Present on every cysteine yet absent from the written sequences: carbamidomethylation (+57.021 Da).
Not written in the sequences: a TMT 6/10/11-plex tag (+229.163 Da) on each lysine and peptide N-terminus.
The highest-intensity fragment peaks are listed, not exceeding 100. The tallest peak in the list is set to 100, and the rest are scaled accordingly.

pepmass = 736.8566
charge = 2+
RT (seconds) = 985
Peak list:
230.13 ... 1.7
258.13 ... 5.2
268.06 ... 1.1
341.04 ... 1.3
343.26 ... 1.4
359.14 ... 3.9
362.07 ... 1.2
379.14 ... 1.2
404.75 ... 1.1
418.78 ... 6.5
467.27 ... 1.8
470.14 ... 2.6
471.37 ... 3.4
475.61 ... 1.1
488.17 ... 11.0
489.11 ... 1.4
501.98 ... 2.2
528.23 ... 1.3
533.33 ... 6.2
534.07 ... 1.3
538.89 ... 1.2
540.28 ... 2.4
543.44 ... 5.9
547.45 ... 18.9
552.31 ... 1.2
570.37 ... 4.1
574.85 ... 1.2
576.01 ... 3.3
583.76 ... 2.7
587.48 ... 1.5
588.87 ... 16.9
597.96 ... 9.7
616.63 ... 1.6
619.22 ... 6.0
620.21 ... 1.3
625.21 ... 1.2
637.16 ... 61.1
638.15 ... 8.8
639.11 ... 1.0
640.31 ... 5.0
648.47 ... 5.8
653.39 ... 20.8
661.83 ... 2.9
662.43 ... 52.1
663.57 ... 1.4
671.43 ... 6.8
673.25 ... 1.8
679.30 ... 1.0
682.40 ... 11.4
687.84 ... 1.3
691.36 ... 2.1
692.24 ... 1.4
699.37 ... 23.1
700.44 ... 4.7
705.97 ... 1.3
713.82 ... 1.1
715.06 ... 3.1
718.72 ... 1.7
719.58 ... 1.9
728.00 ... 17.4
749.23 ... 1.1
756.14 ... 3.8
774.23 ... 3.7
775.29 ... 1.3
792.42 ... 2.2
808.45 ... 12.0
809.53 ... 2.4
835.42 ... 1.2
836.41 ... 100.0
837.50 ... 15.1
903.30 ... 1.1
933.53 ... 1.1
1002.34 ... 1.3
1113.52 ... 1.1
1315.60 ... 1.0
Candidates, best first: {"LQVEHPCTEM": "99%"}
Chemical formula: C59[13C]4H102N15[15N]O20S2; Matched intensity: 79%; Bonds covered: 8 of 9; Precursor neutral mass: 1471.699 Da
Peak annotations: b5++ at 418.78; b2 at 471.37; y8++ at 501.98; y4 at 540.28; b7++ at 547.45; b3 at 570.37; b8-H2O++ at 588.87; b8++ at 597.96; y5-H2O at 619.22; y5-H2O 13C at 620.21; y5 at 637.16; y5 13C at 638.15; b9-H2O++ at 653.39; b9++ at 662.43; a4 at 671.43; b4-NH3 at 682.40; b4 at 699.37; b4 13C at 700.44; precursor-H2O++ at 728.00; y6-H2O at 756.14; y6 at 774.23; y6 13C at 775.29; a5 at 808.45; b5 at 836.41; b5 13C at 837.50

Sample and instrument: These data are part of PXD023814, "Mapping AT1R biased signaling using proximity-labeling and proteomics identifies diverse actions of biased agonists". The sample was obtained from Homo sapiens. Experimental condition: material: cells (streptavidin-enriched proximity-labeled proteins); genotype: doxycycline-inducible AT1R-APEX overexpression; extract: biotin-streptavidin enrichment; method: TMT multiplexed labeling, Orbitrap. The digesting enzyme was trypsin. Ions fragmented via CID. Expect fragment mass errors of up to 0.5 m/z.